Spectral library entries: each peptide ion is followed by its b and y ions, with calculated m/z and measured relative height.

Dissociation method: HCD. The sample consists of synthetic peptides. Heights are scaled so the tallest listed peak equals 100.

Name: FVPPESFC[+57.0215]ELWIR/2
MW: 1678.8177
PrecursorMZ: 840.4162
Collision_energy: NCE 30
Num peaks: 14
175.119 4 y(1)
247.144 3 b(2)
288.203 2 y(2)
474.282 2 y(3)
587.366 3 y(4)
668.821 18 y(10)^2
716.409 1 y(5)
717.348 100 y(11)^2
876.440 4 y(6)
1023.508 3 y(7)
1110.540 8 y(8)
1239.583 4 y(9)
1336.635 10 y(10)
1433.688 4 y(11)

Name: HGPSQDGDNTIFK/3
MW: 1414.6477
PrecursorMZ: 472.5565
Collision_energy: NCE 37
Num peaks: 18
147.113 68 y(1)
190.090 2 b(4)^2
195.088 88 b(2)
254.119 3 b(5)^2
292.140 3 b(3)
294.181 100 y(2)
311.633 3 b(6)^2
379.172 53 b(4)
407.265 23 y(3)
455.219 5 y(8)^2
507.231 23 b(5)
508.313 13 y(4)
622.258 9 b(6)
622.356 21 y(5)
679.279 2 b(7)
737.383 12 y(6)
908.349 4 b(9)
909.431 12 y(8)

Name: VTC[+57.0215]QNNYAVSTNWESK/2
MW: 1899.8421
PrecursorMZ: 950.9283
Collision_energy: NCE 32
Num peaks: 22
147.113 7 y(1)
201.123 7 b(2)
234.145 28 y(2)
361.154 3 b(3)
363.187 17 y(3)
489.213 9 b(4)
549.267 28 y(4)
603.255 6 b(5)
663.310 25 y(5)
764.357 23 y(6)
850.870 2 y(14)^2
851.389 100 y(7)
880.362 5 b(7)
950.458 63 y(8)
951.399 5 b(8)
1021.495 71 y(9)
1050.467 3 b(9)
1184.558 29 y(10)
1298.601 18 y(11)
1412.644 18 y(12)
1540.703 5 y(13)
1700.733 2 y(14)

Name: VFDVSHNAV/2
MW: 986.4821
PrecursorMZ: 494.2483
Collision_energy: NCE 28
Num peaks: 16
118.086 5 y(1)
189.123 3 y(2)
247.144 31 b(2)
303.166 2 y(3)
362.171 20 b(3)
400.190 3 b(7)^2
435.709 3 b(8)^2
440.225 15 y(4)
444.714 5 y(8)^2
527.257 26 y(5)
626.326 20 y(6)
685.330 1 b(6)
741.353 100 y(7)
799.373 4 b(7)
870.410 9 b(8)
888.421 42 y(8)

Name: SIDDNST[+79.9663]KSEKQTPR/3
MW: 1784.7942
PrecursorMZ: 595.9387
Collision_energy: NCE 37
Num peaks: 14
175.119 12 y(1)
201.123 41 b(2)
272.172 33 y(2)
315.190 4 y(5)^2
316.150 8 b(3)
373.219 35 y(3)
423.227 10 y(7)^2
487.275 22 y(8)^2
501.278 39 y(4)
629.373 38 y(5)
758.416 28 y(6)
793.346 36 y(13)^2
845.448 100 y(7)
973.543 33 y(8)

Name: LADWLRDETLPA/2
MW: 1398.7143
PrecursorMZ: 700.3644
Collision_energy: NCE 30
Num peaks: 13
185.128 3 b(2)
187.108 100 y(2)
300.155 2 b(3)
300.192 2 y(3)
550.772 1 b(9)^2
755.420 1 b(6)
801.410 2 y(7)
870.447 1 b(7)
914.494 4 y(8)
999.489 3 b(8)
1100.537 14 b(9)
1213.621 38 b(10)
1215.600 2 y(10)

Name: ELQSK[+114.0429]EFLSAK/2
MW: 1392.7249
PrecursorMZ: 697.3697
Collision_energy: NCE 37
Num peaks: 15
147.113 55 y(1)
218.150 45 y(2)
243.134 11 b(2)
305.182 100 y(3)
371.193 7 b(3)
418.266 44 y(4)
458.225 6 b(4)
468.761 2 y(7)^2
545.282 2 b(8)^2
565.334 51 y(5)
694.377 55 y(6)
829.405 7 b(6)
936.515 16 y(7)
1023.547 48 y(8)
1151.605 8 y(9)